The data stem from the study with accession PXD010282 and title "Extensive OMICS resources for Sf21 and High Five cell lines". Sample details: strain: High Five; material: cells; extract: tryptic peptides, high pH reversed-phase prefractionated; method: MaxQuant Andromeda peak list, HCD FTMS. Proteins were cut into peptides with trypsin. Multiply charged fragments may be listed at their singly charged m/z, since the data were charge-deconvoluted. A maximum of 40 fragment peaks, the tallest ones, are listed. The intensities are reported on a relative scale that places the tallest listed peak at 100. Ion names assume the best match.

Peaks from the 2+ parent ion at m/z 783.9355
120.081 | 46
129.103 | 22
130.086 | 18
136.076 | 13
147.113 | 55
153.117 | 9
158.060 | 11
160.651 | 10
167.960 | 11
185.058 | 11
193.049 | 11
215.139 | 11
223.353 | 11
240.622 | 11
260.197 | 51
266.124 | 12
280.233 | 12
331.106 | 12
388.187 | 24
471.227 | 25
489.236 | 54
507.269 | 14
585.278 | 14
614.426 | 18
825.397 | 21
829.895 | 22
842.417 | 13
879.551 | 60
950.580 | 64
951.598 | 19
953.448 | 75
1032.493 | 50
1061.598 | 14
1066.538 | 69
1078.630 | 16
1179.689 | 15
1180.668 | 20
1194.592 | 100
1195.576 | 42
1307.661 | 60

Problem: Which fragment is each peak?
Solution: 129.103 is y1-H2O, 130.086 is y1-NH3, 136.076 is imm(Y), 147.113 is y1, 215.139 is int LT, 260.197 is y2, 266.124 is int HQ, 388.187 is b3, 471.227 is b4-H2O, 489.236 is b4, 507.269 is int HQLQ, 614.426 is y5, 825.397 is b7, 879.551 is y7, 950.580 is y8, 953.448 is b8, 1061.598 is y9-NH3, 1066.538 is b9, 1078.630 is y9, 1179.689 is y10, 1194.592 is b10, 1307.661 is b11

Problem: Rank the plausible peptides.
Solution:
  [Gln->pyro-Glu]-QYLTQAHQLQLLK: 0.99